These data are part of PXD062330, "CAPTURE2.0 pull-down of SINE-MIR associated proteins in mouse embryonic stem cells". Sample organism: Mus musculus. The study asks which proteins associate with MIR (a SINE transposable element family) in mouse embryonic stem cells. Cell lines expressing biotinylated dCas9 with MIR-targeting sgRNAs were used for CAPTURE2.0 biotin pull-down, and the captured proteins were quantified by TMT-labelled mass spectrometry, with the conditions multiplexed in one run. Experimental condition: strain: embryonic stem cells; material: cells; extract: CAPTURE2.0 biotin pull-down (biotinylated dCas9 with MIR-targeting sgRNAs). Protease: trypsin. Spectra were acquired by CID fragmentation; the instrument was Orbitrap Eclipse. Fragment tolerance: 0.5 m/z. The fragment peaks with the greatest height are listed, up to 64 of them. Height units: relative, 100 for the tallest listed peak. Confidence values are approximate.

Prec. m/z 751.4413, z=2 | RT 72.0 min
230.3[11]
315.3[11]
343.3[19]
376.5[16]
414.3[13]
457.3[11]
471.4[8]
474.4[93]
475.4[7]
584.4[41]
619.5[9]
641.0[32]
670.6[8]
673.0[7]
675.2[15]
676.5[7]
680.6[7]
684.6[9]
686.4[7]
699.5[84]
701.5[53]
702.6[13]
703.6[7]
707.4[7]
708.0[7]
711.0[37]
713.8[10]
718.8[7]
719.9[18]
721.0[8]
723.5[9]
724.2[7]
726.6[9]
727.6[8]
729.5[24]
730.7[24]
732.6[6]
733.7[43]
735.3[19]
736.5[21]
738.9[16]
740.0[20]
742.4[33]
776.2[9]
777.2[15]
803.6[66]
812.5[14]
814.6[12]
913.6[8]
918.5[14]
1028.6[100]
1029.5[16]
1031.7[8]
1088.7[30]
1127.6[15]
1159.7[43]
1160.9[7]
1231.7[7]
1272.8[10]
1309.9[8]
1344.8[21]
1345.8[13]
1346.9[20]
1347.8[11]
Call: [+229.1629]-LAGLDITDVSLR (confidence 99%)
PTMs: a TMT 6/10/11-plex tag on the N-terminus
Calculated mass: 1500.8714 Da
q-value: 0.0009
Protein's organism: Mus musculus
Neutral mass: 1500.868 Da
Residues the ladder does not order: S10-R12
Assignments: 1028.6 (b8+); 474.4 (y4+); 699.5 (b5+); 803.6 (y7+); 1159.7 (y11+); 584.4 (b4+); 742.4 (parent-H2O++); 1088.7 (y10+); 343.3 (b1+); 1029.5 (b8+ isotope); 1127.6 (b9+); 918.5 (y8+); 812.5 (b6+); 414.3 (b2+); 457.3 (y4-NH3+); 315.3 (a1+); 1031.7 (y9+); 471.4 (b3+); 1309.9 (b11-H2O+); 913.6 (b7+); 475.4 (y4+ isotope)